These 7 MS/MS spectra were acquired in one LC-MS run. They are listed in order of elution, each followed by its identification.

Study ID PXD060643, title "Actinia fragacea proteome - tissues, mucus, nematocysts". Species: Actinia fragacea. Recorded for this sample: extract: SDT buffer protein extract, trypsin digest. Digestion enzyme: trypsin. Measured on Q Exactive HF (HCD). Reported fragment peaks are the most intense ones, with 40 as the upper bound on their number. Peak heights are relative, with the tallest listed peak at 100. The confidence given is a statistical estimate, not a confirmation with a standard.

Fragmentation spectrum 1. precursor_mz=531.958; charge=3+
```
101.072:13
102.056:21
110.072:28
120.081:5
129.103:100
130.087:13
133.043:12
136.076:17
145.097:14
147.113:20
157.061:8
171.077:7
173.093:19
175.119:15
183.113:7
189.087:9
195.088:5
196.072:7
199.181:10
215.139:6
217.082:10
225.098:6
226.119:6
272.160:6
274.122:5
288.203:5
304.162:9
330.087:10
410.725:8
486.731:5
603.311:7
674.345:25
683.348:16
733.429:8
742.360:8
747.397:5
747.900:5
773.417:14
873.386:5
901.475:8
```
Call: VKGNVGHQVAAVEER isolated at M+1
P(correct): 0.99
Modifications: none | Calculated mass: 1591.8431 Da | Measured neutral mass: 1592.852 Da (M+1 peak)
Peak labels: 110.072 = immonium H; 674.345 = y6; 102.056 = immonium E; 683.348 = y13++; 175.119 = y1; 773.417 = y7; 101.072 = immonium Q; 304.162 = y2; 901.475 = y8; 410.725 = b8++; 603.311 = y5; 747.900 = y14++ 13C; 747.397 = y14++

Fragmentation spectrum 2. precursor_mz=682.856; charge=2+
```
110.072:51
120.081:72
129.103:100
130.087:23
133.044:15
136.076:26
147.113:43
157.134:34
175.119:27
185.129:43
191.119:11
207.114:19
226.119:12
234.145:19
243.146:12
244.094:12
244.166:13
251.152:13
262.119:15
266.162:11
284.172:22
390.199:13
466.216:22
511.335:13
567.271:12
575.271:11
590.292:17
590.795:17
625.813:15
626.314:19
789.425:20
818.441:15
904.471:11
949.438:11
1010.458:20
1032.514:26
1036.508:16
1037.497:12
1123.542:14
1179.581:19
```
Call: IAFNEYDKVHK isolated at M+1
P(correct): 0.99
Modifications: none | Calculated mass: 1362.6932 Da | Measured neutral mass: 1363.697 Da (M+1 peak)
Peak labels: 129.103 = y1-H2O; 120.081 = immonium F; 110.072 = immonium H; 147.113 = y1; 185.129 = b2; 157.134 = a2; 1032.514 = y8; 136.076 = immonium Y; 130.087 = y1-NH3; 284.172 = y2; 789.425 = y6; 1179.581 = y9; 626.314 = y10++ 13C; 590.795 = y9++ 13C; 590.292 = y9++; 625.813 = y10++; 262.119 = int FN; 511.335 = y4; 244.094 = int NE; 266.162 = y2-H2O

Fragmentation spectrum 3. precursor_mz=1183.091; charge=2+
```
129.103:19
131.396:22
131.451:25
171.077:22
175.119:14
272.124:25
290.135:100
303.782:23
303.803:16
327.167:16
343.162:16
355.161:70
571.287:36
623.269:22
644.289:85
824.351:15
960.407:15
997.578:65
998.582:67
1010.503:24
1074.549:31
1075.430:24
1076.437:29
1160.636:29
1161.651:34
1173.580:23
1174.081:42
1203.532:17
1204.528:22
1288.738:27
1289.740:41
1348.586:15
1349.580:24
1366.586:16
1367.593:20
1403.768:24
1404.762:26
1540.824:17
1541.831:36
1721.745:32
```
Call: SEKYDEAHDKYPVTVLANQR isolated at M+2
P(correct): 0.90
Modifications: none | Calculated mass: 2362.1553 Da | Measured neutral mass: 2364.167 Da (M+2 peak)
Peak labels: 998.582 = y9 13C; 997.578 = y9; 1174.081 = prec-NH3++ 13C; 1289.740 = y11 13C; 1541.831 = y13 13C; 1076.437 = b9 13C; 1160.636 = y10; 1288.738 = y11; 1404.762 = y12 13C; 1349.580 = b11-NH3; 1075.430 = b9; 1403.768 = y12; 1173.580 = prec-NH3++; 623.269 = b5; 1204.528 = b10 13C; 1367.593 = b11 13C; 1540.824 = y13; 1203.532 = b10; 1366.586 = b11; 327.167 = b3-H2O; 960.407 = b8; 1348.586 = b11-H2O; 175.119 = y1

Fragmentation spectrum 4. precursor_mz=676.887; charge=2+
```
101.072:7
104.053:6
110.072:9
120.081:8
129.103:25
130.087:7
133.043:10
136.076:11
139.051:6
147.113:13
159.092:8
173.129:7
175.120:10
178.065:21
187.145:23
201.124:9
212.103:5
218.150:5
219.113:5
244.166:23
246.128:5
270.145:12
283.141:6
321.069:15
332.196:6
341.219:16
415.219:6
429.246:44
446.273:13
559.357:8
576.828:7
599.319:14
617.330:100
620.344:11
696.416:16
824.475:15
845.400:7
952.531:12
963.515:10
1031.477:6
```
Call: ISSLQQHISALR
P(correct): 0.99
Modifications: none | Calculated mass: 1351.7572 Da | Measured neutral mass: 1351.759 Da
Peak labels: 429.246 = y4-NH3; 696.416 = y6; 824.475 = y7; 446.273 = y4; 270.145 = b3-H2O; 952.531 = y8; 620.344 = y11++; 175.120 = y1; 110.072 = immonium H; 201.124 = b2; 559.357 = y5; 101.072 = immonium Q; 173.129 = a2; 576.828 = y10++

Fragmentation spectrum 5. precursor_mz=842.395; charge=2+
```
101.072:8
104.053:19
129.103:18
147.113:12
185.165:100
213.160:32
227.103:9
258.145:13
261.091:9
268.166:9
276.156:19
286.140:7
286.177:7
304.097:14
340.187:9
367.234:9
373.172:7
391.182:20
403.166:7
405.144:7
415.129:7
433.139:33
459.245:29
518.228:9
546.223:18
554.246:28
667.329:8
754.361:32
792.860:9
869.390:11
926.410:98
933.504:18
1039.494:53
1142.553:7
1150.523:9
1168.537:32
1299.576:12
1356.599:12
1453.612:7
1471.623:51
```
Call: VLN[Deamidated]GMEIGDSLYDEK
P(correct): 0.99
Modifications: deamidation on N3 | Calculated mass: 1682.7709 Da | Measured neutral mass: 1682.775 Da
Peak labels: 185.165 = a2; 926.410 = y8; 1039.494 = y9; 1471.623 = y13; 433.139 = int N[Deamidated]GME; 1168.537 = y10; 754.361 = y6; 213.160 = b2; 554.246 = y4; 391.182 = y3; 276.156 = y2; 104.053 = immonium M; 129.103 = y1-H2O; 304.097 = int N[Deamidated]GM; 258.145 = y2-H2O; 147.113 = y1; 1356.599 = y12; 1299.576 = y11; 869.390 = y7; 792.860 = y14++; 1150.523 = y10-H2O; 261.091 = int ME; 667.329 = y5; 286.140 = int LN[Deamidated]G; 1453.612 = y13-H2O; 373.172 = y3-H2O

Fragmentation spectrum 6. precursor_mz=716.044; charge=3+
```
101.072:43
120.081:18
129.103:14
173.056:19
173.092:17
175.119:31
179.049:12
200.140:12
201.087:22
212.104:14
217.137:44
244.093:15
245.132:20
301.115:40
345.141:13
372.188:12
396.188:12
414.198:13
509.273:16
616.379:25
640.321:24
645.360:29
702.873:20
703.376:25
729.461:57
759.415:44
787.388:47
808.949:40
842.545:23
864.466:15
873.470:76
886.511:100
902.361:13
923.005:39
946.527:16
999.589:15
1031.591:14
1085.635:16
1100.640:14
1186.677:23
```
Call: GDQVEVLDTSRPQFWLVR isolated at M+1
P(correct): 0.90
Modifications: none | Calculated mass: 2144.1015 Da | Measured neutral mass: 2145.110 Da (M+1 peak)
Peak labels: 873.470 = y14++; 759.415 = y12++; 101.072 = immonium Q; 808.949 = y13++; 301.115 = b3; 923.005 = y15++; 175.119 = y1; 645.360 = y10++; 703.376 = y11++ 13C; 640.321 = b12-H2O++; 702.873 = y11++; 173.056 = b2; 120.081 = immonium F; 864.466 = y14-H2O++

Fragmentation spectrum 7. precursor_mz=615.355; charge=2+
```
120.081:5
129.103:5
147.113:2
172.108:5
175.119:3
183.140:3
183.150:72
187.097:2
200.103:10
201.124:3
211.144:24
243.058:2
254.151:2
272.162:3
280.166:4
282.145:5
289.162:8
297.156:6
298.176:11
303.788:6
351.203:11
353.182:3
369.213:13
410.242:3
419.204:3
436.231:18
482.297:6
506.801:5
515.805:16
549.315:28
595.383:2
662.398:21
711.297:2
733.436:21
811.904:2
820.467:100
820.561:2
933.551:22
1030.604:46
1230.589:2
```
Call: [Carbamyl]-GVPISAILFGGR
P(correct): 0.85
Modifications: carbamylation on the N-terminus | Calculated mass: 1228.6928 Da | Measured neutral mass: 1228.695 Da
Peak labels: 820.467 = y8; 183.150 = int PI-CO; 1030.604 = y10; 549.315 = y5; 211.144 = int PI; 933.551 = y9; 662.398 = y6; 733.436 = y7; 436.231 = y4; 515.805 = y10++; 369.213 = int PISA; 298.176 = int PIS; 200.103 = b2; 289.162 = y3; 297.156 = b3; 482.297 = int PISAI; 120.081 = immonium F; 172.108 = a2; 506.801 = y10-H2O++; 280.166 = int PIS-H2O; 419.204 = y4-NH3; 201.124 = int IS; 175.119 = y1; 272.162 = int ISA; 410.242 = b4; 254.151 = int ISA-H2O; 595.383 = int PISAIL